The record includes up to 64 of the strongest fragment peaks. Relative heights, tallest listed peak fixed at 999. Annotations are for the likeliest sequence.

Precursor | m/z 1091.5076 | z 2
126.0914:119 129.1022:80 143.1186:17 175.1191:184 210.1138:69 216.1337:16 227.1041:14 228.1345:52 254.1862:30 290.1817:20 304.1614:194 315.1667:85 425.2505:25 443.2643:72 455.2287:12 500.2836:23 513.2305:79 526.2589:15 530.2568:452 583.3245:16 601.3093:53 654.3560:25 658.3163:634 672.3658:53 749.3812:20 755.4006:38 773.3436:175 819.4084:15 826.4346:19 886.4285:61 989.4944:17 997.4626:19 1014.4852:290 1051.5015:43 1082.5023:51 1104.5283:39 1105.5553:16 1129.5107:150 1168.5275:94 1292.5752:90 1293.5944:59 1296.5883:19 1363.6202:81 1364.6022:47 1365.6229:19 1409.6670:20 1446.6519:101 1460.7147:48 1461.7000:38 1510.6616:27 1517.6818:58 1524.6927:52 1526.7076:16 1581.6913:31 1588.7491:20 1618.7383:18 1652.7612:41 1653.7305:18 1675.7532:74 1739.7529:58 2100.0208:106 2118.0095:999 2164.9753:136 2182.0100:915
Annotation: y1 at 175.1191; y2 at 304.1614; y4 at 530.2568; y6 at 658.3163; y7 at 773.3436; y8 at 886.4285; y9 at 1014.4852; y10 at 1129.5107; y11 at 1292.5752; y12 at 1363.6202; y13 at 1510.6616; y16 at 1739.7529; b2 at 216.1337; b4 at 443.2643; b5 at 500.2836; b7 at 672.3658; b8 at 819.4084; b11 at 1168.5275; b12 at 1296.5883; b13 at 1409.6670; b14 at 1524.6927; b16 at 1652.7612; y4-NH3 at 513.2305; y9-NH3 at 997.4626; y13-CH4SO at 1446.6519; y14-CH4SO at 1517.6818; y15-CH4SO at 1618.7383; y16-CH4SO at 1675.7532; b4-H2O at 425.2505; b6-H2O at 583.3245; b7-H2O at 654.3560; b8-CH4SO at 755.4006; b11-CH4SO at 1104.5283; precursor-H2O^2 at 1082.5023; precursor at 2182.0100; int PE at 227.1041; int GK(+42.01) at 228.1345; int SGK(+42.01) at 315.1667; K(ac)-NH3 immonium at 126.0914; K(ac) immonium at 143.1186
Putative peptide: KSGK(+42.01)GTAM(+15.99)AYDQIDGAPEER
How sure: 0.85
Mods: acetylation on K4 and oxidation on M8
Formula: C90H144N26O35S
Monoisotopic mass: 2181.0008 Da
Precursor mass error: -0.1 ppm
Matched intensity: 70%
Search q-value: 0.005
From protein: Elongation factor Tu (tuf, P33166)
Protein positions: 39-58
Taxon: Bacillus subtilis
Neutral mass: 2181.001 Da
Order not fixed by the main ion series: K1-S2, G3-K4, T6-A7, G15-A16, P17-E18

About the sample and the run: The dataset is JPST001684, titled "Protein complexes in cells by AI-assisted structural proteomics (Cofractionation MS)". The sample was taken from Bacillus subtilis subsp. subtilis str. 168. The peptides come from proteins digested with trypsin. Run on Q Exactive.